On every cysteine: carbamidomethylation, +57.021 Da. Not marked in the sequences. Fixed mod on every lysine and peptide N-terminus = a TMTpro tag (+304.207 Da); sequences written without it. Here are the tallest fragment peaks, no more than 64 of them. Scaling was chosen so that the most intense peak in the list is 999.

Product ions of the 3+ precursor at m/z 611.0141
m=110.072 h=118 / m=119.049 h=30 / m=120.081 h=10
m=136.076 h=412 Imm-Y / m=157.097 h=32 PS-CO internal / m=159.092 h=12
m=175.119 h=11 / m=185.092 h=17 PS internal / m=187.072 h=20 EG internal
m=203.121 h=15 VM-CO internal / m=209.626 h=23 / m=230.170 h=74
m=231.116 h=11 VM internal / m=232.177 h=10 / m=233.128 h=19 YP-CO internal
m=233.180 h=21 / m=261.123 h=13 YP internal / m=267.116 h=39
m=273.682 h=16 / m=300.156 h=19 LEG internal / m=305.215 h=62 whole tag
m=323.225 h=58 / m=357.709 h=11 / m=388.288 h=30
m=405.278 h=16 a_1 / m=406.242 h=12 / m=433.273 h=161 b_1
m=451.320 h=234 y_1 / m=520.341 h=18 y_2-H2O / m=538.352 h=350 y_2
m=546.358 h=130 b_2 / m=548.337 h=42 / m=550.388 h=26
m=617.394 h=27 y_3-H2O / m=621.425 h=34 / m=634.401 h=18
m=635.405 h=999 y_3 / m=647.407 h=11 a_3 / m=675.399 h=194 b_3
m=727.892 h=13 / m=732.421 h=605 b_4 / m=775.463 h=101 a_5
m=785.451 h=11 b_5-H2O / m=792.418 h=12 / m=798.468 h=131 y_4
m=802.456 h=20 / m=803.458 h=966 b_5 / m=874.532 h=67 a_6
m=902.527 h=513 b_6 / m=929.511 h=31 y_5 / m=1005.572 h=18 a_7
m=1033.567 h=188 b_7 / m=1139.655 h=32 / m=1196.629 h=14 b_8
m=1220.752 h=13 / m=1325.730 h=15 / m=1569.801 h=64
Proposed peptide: QLEGAVMYPSK
Estimated probability: 99%
Other contenders: none
Calculated monoisotopic mass: 1830.0207 Da; Precursor mass error: -0.1 ppm; Intensity explained: 88%; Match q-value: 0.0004; From protein: NADH dehydrogenase [ubiquinone] iron-sulfur protein 2, mitochondrial (NDUFS2, A0A9F2KV97); Protein positions: 42-52

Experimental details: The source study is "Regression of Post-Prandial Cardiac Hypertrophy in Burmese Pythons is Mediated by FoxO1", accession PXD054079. Sample species: Python bivittatus. The digestion used trypsin. MS used: Q Exactive HF-X. The peak lists were processed by MaxQuant, which moves fragments of known charge to their 1+ m/z.